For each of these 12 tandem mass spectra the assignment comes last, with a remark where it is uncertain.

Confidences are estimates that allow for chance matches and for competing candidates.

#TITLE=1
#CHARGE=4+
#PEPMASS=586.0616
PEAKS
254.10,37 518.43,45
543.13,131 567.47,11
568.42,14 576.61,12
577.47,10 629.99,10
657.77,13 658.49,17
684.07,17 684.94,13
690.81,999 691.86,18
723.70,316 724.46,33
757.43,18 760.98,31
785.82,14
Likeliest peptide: ATVPC(+57.02)LAEK(+57.02)LTSELITHIC(+57.02)K
Chance of being right: 15%
Close rivals: ATVPC(+57.02)LAE(+57.02)KLTSELITHIC(+57.02)K 5%; ATVPC(+57.02)LAEKLTSELITH(+57.02)IC(+57.02)K 5%; ATVPC(+57.02)LAEKLTSE(+57.02)LITHIC(+57.02)K 5%
Precursor neutral mass: 2340.217 Da
Peak annotations (best match):
- 254.10: b3-H2O
- 690.81: y17+++
- 723.70: y18+++

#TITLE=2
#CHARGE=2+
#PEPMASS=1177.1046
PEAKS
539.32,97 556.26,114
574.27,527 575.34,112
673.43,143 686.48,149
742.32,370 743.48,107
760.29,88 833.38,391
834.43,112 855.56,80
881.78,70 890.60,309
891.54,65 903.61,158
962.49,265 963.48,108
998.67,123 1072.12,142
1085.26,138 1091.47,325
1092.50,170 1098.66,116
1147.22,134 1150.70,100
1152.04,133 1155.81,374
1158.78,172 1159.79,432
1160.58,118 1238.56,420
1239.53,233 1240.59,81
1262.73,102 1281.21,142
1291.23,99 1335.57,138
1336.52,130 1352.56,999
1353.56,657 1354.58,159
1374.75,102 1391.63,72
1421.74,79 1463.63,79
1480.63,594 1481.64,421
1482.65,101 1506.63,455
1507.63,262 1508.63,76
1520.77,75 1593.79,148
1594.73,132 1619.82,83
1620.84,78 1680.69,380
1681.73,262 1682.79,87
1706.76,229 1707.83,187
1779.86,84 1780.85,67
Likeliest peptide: (+26.02)-LAFTDVSIKNFEEFFNLHR
Chance of being right: 85%
Theoretical neutral mass: 2352.1903 Da
Explained intensity: 67%
Cleavages seen: 12 of 18
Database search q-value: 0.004
Precursor neutral mass: 2352.195 Da
Peak annotations:
- 539.32: y4
- 556.26: b5-H2O
- 574.27: b5
- 575.34: b5 iso1
- 673.43: b6
- 742.32: b7-H2O
- 743.48: b7-H2O iso1
- 760.29: b7
- 833.38: y6
- 834.43: y6 iso1
- 855.56: b8-H2O
- 890.60: y14++
- 962.49: y7
- 963.48: y7 iso1
- 998.67: y16++
- 1072.12: y17++
- 1091.47: y8
- 1092.50: y8 iso1
- 1098.66: y18-H2O++ or b10-NH3
- 1238.56: y9
- 1239.53: y9 iso1
- 1262.73: b11
- 1335.57: y10-NH3
- 1336.52: y10-NH3 iso1
- 1352.56: y10
- 1353.56: y10 iso1
- 1391.63: b12
- 1463.63: y11-NH3
- 1480.63: y11
- 1481.64: y11 iso1
- 1520.77: b13
- 1593.79: y12
- 1594.73: y12 iso1
- 1680.69: y13
- 1681.73: y13 iso1
- 1779.86: y14
- 1780.85: y14 iso1

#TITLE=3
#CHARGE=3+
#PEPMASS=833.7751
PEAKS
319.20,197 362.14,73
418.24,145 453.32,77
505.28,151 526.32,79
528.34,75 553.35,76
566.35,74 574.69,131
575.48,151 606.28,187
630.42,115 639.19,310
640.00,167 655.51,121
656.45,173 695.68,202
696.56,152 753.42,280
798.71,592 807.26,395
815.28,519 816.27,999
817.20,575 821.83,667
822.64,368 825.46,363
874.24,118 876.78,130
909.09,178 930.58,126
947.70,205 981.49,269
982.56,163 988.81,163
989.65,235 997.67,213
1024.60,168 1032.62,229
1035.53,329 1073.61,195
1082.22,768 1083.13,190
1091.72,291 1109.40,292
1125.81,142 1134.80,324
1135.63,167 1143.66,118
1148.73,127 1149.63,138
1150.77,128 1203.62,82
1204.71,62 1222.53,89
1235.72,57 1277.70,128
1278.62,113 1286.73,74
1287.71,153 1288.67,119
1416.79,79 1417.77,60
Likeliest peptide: (+42.01)-TLRDPSLPLLELQDIM(+15.99)TSVSGR
Chance of being right: 80%
Precursor neutral mass: 2498.303 Da
Peak annotations:
- 319.20: y3
- 418.24: y4
- 505.28: y5
- 528.34: b4
- 606.28: y6
- 630.42: b11-H2O++
- 639.19: b11++
- 753.42: y7
- 825.46: b7
- 874.24: b15++
- 947.70: b16++
- 981.49: y9
- 982.56: y9 iso1
- 1032.62: b18-H2O++
- 1035.53: b9
- 1082.22: b19-H2O++
- 1109.40: y10
- 1125.81: b20-H2O++
- 1134.80: b20++
- 1148.73: b10
- 1222.53: y11
- 1277.70: b11
- 1278.62: b11 iso1

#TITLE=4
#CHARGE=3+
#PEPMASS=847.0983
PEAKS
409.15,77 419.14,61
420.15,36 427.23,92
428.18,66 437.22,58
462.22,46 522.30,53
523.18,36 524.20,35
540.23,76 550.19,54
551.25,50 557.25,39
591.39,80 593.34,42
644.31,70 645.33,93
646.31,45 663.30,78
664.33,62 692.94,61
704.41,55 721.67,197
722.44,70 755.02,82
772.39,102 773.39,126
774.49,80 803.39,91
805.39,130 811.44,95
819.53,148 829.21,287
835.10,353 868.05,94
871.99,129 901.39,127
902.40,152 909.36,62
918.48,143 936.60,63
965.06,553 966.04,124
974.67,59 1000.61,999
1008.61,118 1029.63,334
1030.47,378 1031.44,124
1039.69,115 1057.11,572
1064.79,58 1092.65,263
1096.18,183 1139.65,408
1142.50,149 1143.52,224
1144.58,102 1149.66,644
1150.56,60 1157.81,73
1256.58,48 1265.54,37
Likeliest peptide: (+42.01)-AQNAIAGEGMGISHELITLEISSR
Chance of being right: 25%
Precursor neutral mass: 2538.273 Da
Peak annotations:
- 409.15: b4-H2O
- 427.23: b4
- 462.22: y4
- 522.30: b5-H2O
- 540.23: b5
- 591.39: y5
- 593.34: b6-H2O
- 692.94: y12++
- 704.41: y6
- 755.02: b15++
- 805.39: y7
- 811.44: b16++
- 868.05: b17++
- 871.99: y16++
- 901.39: y8-NH3
- 918.48: y8 or b18++
- 936.60: y17++
- 965.06: y18++
- 1000.61: y19++
- 1030.47: b20-H2O++
- 1039.69: b20++
- 1057.11: y20++
- 1092.65: y21++
- 1096.18: b21++
- 1139.65: b22++
- 1143.52: y10-NH3
- 1144.58: y10-NH3 iso1
- 1149.66: y22++

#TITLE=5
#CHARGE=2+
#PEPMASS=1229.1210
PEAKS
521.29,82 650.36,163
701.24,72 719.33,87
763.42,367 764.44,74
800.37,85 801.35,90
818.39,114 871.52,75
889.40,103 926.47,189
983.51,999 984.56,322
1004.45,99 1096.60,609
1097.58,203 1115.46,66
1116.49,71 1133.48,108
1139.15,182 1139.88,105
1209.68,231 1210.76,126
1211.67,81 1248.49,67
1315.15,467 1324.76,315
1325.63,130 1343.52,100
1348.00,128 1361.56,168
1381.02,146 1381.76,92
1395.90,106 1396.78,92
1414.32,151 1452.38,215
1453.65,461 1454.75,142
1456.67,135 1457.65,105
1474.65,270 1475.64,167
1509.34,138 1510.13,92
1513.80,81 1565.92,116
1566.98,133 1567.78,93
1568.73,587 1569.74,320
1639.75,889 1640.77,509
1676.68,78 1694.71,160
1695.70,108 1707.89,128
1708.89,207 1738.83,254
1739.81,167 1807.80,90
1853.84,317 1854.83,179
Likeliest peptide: VGQTAFDVADEDILGYLEELQK(+4.03)
Chance of being right: 99%
Theoretical neutral mass: 2456.2261 Da
Explained intensity: 78%
Cleavages seen: 13 of 21
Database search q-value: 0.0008
Precursor neutral mass: 2456.227 Da
Peak annotations:
- 521.29: y4
- 650.36: y5
- 701.24: b7-H2O
- 719.33: b7
- 763.42: y6
- 764.44: y6 iso1
- 800.37: b8-H2O
- 801.35: b8-NH3
- 818.39: b8
- 871.52: b9-H2O
- 889.40: b9
- 926.47: y7
- 983.51: y8
- 984.56: y8 iso1
- 1004.45: b10
- 1096.60: y9
- 1097.58: y9 iso1
- 1115.46: b11-H2O
- 1116.49: b11-NH3
- 1133.48: b11
- 1209.68: y10
- 1210.76: y10 iso1
- 1248.49: b12
- 1324.76: y11
- 1325.63: y11 iso1
- 1343.52: b13-H2O
- 1361.56: b13
- 1453.65: y12
- 1454.75: y12 iso1
- 1456.67: b14-H2O
- 1474.65: b14
- 1475.64: b14 iso1
- 1568.73: y13
- 1569.74: y13 iso1
- 1639.75: y14
- 1640.77: y14 iso1
- 1676.68: b16-H2O
- 1694.71: b16
- 1695.70: b16 iso1
- 1738.83: y15
- 1739.81: y15 iso1
- 1807.80: b17
- 1853.84: y16
- 1854.83: y16 iso1

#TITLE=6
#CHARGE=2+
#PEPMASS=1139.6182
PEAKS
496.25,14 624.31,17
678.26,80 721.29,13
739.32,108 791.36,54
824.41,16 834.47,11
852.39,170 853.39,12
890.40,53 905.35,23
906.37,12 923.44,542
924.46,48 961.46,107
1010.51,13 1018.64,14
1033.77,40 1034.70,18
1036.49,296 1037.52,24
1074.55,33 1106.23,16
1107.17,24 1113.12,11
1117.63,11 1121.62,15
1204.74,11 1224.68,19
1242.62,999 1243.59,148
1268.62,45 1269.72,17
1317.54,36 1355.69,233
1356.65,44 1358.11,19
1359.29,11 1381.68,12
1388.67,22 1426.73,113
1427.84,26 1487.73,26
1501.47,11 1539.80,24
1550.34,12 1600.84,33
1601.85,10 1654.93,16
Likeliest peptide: (+26.02)-ALGVEQDLALPAIAVIGDQSSGK
Chance of being right: 85%
Theoretical neutral mass: 2277.2216 Da
Explained intensity: 88%
Cleavages seen: 11 of 22
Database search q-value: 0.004
Precursor neutral mass: 2277.222 Da
Peak annotations:
- 496.25: b5
- 624.31: b6
- 678.26: y7
- 739.32: b7
- 791.36: y8
- 852.39: b8
- 853.39: b8 iso1
- 890.40: y9
- 905.35: b9-H2O
- 923.44: b9
- 924.46: b9 iso1
- 961.46: y10
- 1036.49: b10
- 1037.52: b10 iso1
- 1074.55: y11
- 1242.62: y13
- 1243.59: y13 iso1
- 1355.69: y14
- 1356.65: y14 iso1
- 1388.67: b14
- 1426.73: y15
- 1427.84: y15 iso1
- 1487.73: b15
- 1539.80: y16
- 1600.84: b16
- 1601.85: b16 iso1

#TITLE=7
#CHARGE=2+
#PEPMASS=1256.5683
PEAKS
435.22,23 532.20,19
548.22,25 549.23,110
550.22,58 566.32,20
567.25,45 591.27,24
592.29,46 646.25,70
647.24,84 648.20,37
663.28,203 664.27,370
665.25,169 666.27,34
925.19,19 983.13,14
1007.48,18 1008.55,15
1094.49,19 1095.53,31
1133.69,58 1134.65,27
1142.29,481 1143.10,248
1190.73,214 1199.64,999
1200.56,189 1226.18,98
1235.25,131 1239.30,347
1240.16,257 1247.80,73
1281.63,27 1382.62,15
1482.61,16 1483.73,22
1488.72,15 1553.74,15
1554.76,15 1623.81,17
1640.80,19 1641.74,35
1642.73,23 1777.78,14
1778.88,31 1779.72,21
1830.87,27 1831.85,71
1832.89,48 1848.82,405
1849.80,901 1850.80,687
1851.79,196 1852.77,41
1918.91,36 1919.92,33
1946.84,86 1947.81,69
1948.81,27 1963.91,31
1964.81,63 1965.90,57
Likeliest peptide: NNYRN(+0.98)AHSATTWSGQ(+0.98)YVGGAEAR
Chance of being right: 50%
Close rivals: NN(+0.98)YRNAHSATTWSGQ(+0.98)YVGGAEAR 25%; NN(+0.98)YRN(+0.98)AHSATTWSGQYVGGAEAR 15%
Precursor neutral mass: 2511.122 Da
Peak annotations (best match):
- 548.22: b4
- 646.25: b5-NH3
- 663.28: b5
- 1095.53: y11
- 1142.29: y21++
- 1190.73: y22-H2O++
- 1199.64: y22++
- 1281.63: y12
- 1483.73: y14
- 1641.74: y16
- 1642.73: y16 iso1
- 1778.88: y17
- 1779.72: y17 iso1
- 1831.85: y18-H2O
- 1849.80: y18
- 1850.80: y18 iso1
- 1946.84: y19-H2O
- 1964.81: y19
- 1965.90: y19 iso1

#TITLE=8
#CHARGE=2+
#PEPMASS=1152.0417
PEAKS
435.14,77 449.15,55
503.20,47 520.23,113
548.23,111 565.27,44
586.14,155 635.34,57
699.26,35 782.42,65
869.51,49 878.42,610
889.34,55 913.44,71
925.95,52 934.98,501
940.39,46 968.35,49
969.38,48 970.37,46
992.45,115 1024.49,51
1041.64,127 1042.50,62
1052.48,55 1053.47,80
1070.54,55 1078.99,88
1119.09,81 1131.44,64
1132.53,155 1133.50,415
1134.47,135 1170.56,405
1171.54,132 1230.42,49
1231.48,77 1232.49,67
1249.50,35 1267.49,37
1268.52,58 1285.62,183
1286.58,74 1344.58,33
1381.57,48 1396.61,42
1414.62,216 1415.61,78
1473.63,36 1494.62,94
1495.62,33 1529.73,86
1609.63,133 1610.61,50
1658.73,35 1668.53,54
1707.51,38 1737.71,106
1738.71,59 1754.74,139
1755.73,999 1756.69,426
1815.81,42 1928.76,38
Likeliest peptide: YGVDIPEDEN(+0.98)EKMFFLIDK
Chance of being right: 95%
Theoretical neutral mass: 2302.0715 Da
Explained intensity: 77%
Cleavages seen: 15 of 18
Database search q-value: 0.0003
Precursor neutral mass: 2302.069 Da
Peak annotations:
- 435.14: b4
- 520.23: a5
- 548.23: b5
- 586.14: y9++
- 635.34: y5
- 782.42: y6
- 869.51: y14-H2O++
- 878.42: y14++
- 889.34: b8
- 913.44: y7
- 925.95: y15-H2O++
- 934.98: y15++
- 992.45: y16++
- 1024.49: y8-NH3
- 1041.64: y8
- 1042.50: y8 iso1
- 1078.99: b18++
- 1133.50: b10
- 1134.47: b10 iso1
- 1170.56: y9
- 1171.54: y9 iso1
- 1268.52: y10-NH3
- 1285.62: y10
- 1286.58: y10 iso1
- 1396.61: y11-H2O
- 1414.62: y11
- 1415.61: y11 iso1
- 1529.73: y12
- 1658.73: y13
- 1668.53: b14
- 1737.71: y14-H2O
- 1755.73: y14
- 1756.69: y14 iso1
- 1815.81: b15
- 1928.76: b16

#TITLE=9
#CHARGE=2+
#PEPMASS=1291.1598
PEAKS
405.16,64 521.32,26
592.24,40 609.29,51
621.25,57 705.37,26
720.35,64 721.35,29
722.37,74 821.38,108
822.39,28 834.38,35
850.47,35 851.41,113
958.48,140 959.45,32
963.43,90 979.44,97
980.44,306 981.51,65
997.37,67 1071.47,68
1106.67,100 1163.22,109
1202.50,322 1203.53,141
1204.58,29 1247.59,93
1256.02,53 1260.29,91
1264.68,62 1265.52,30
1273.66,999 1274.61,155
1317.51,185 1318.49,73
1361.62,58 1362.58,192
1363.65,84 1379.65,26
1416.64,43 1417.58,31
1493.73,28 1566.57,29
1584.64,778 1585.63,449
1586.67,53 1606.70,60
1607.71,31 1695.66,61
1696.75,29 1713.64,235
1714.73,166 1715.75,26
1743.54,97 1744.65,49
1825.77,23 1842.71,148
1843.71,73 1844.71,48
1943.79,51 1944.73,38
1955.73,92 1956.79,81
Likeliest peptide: QQIK(+57.02)ALEEPAVDMLHTVTDMVR
Chance of being right: 75%
Precursor neutral mass: 2580.305 Da
Peak annotations:
- 405.16: y3
- 609.29: b5-NH3
- 621.25: y5
- 720.35: y6
- 722.37: b6-NH3
- 821.38: y7
- 822.39: y7 iso1
- 850.47: b7-H2O
- 851.41: b7-NH3
- 958.48: y8
- 959.45: y8 iso1
- 979.44: b8-H2O
- 980.44: b8-NH3
- 981.51: b8-NH3 iso1
- 997.37: b8
- 1071.47: y9
- 1106.67: y19++
- 1163.22: y20++
- 1202.50: y10
- 1203.53: y10 iso1
- 1247.59: b11-NH3
- 1264.68: b11
- 1265.52: b11 iso1
- 1317.51: y11
- 1318.49: y11 iso1
- 1361.62: b12-H2O
- 1362.58: b12-NH3
- 1363.65: b12-NH3 iso1
- 1379.65: b12
- 1416.64: y12
- 1417.58: y12 iso1
- 1493.73: b13-NH3
- 1566.57: y14-H2O
- 1584.64: y14
- 1585.63: y14 iso1
- 1606.70: b14-NH3
- 1607.71: b14-NH3 iso1
- 1695.66: y15-H2O
- 1713.64: y15
- 1714.73: y15 iso1
- 1825.77: y16-NH3
- 1842.71: y16
- 1943.79: b17-NH3
- 1944.73: b17-NH3 iso1
- 1955.73: y17
- 1956.79: y17 iso1

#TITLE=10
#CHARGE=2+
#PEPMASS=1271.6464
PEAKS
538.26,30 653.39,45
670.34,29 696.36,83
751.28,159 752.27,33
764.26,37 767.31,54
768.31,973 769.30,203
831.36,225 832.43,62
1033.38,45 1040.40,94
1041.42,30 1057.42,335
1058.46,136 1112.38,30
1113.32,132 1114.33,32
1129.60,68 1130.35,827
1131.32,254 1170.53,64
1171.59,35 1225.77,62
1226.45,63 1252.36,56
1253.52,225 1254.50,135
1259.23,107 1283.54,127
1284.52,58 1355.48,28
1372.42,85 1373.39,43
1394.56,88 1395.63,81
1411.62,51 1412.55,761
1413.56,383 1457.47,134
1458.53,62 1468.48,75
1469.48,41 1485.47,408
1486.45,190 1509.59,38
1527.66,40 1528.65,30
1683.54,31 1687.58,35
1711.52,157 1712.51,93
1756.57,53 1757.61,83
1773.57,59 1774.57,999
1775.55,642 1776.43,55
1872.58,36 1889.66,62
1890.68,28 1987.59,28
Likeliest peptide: R(+6.02)VFIMDSC(+57.02)DELIPEYLNFIR(+6.02)
Chance of being right: 99%
Theoretical neutral mass: 2541.2799 Da
Explained intensity: 89%
Cleavages seen: 9 of 19
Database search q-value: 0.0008
Precursor neutral mass: 2541.278 Da
Peak annotations:
- 538.26: y4-NH3
- 653.39: b5
- 751.28: b6-NH3
- 752.27: b6-NH3 iso1
- 764.26: y12++
- 768.31: b6
- 769.30: b6 iso1
- 831.36: y6
- 832.43: y6 iso1
- 1040.40: y8-NH3
- 1041.42: y8-NH3 iso1
- 1057.42: y8
- 1058.46: y8 iso1
- 1112.38: b9-H2O
- 1113.32: b9-NH3
- 1114.33: b9-NH3 iso1
- 1130.35: b9
- 1131.32: b9 iso1
- 1170.53: y9
- 1171.59: y9 iso1
- 1259.23: b10
- 1283.54: y10
- 1284.52: y10 iso1
- 1355.48: b11-NH3
- 1372.42: b11
- 1373.39: b11 iso1
- 1394.56: y11-H2O
- 1395.63: y11-H2O iso1
- 1412.55: y11
- 1413.56: y11 iso1
- 1457.47: a12
- 1468.48: b12-NH3
- 1469.48: b12-NH3 iso1
- 1485.47: b12
- 1486.45: b12 iso1
- 1509.59: y12-H2O
- 1527.66: y12
- 1528.65: y12 iso1
- 1683.54: a14
- 1687.58: y13
- 1711.52: b14
- 1712.51: b14 iso1
- 1756.57: y14-H2O
- 1757.61: y14-NH3
- 1774.57: y14
- 1775.55: y14 iso1
- 1889.66: y15
- 1890.68: y15 iso1

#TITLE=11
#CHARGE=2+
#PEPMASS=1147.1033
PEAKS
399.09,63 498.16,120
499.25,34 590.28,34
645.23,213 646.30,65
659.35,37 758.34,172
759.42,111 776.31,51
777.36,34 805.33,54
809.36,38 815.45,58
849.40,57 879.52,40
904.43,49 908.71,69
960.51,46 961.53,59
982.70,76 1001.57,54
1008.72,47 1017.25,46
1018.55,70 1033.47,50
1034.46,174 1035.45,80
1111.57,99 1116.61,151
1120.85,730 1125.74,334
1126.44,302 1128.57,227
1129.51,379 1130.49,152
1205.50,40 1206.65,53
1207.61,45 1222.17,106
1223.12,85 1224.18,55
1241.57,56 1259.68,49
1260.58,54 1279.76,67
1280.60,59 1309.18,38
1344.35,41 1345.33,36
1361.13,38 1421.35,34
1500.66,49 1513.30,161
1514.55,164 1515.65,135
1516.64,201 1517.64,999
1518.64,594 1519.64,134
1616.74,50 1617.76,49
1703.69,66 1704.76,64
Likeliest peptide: DDVFLSVPC(+57.02)ILGQNGISDLVK(+4.03)
Chance of being right: 90%
Theoretical neutral mass: 2292.1973 Da
Explained intensity: 35%
Cleavages seen: 6 of 20
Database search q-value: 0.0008
Precursor neutral mass: 2292.192 Da
Peak annotations:
- 590.28: b5
- 659.35: b6-H2O
- 758.34: b7-H2O
- 776.31: b7
- 849.40: y8
- 960.51: y9-NH3
- 982.70: y18++
- 1033.47: b9
- 1034.46: y10
- 1035.45: y10 iso1
- 1128.57: b10-H2O
- 1241.57: b11-H2O
- 1259.68: b11
- 1500.66: y14-NH3
- 1517.64: y14
- 1518.64: y14 iso1

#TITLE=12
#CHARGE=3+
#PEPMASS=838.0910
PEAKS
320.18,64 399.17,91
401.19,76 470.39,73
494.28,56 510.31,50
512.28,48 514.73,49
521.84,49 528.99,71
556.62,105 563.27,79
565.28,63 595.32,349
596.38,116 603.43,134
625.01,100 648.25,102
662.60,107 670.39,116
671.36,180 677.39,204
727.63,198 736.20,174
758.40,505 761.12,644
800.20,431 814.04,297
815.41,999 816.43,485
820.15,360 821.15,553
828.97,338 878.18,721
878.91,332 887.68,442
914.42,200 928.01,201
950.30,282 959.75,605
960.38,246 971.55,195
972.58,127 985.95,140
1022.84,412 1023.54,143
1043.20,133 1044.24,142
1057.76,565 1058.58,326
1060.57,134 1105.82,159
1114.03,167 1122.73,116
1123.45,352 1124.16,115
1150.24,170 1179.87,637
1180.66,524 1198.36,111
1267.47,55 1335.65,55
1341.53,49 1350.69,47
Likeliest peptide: GYVK(+8.01)DVDDGLQAAEEVGYPVMIK(+8.01)
Chance of being right: 99%
Theoretical neutral mass: 2511.2538 Da
Explained intensity: 44%
Cleavages seen: 11 of 22
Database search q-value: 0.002
Precursor neutral mass: 2511.251 Da
Peak annotations:
- 320.18: b3
- 399.17: y3
- 595.32: y5
- 596.38: y5 iso1
- 670.39: b6
- 758.40: y6
- 800.20: b15++
- 815.41: y7
- 816.43: y7 iso1
- 878.18: b17++
- 914.42: y8
- 959.75: b18++
- 971.55: y18++
- 1057.76: b20++
- 1114.03: b21-H2O++
- 1123.45: b21++
- 1179.87: b22++
- 1198.36: b11

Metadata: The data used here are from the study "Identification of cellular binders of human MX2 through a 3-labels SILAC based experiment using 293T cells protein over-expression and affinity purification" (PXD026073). Taxonomy: Homo sapiens. The study searches for cellular proteins that bind the interferon-induced antiviral protein MX2 in human 293T cells. Tagged MX2, MX1, the MX2 R11-13A mutant, GFP or GFP fused to the MX2 amino-terminal domain, or empty vector were over-expressed in cells labelled by 3-plex SILAC, affinity purified, pooled and compared by binding protein ratios. The enzyme used for digestion was trypsin. The instrument in this experiment was LTQ Orbitrap Velos. The fragment scans are low resolution (about ±0.5 m/z).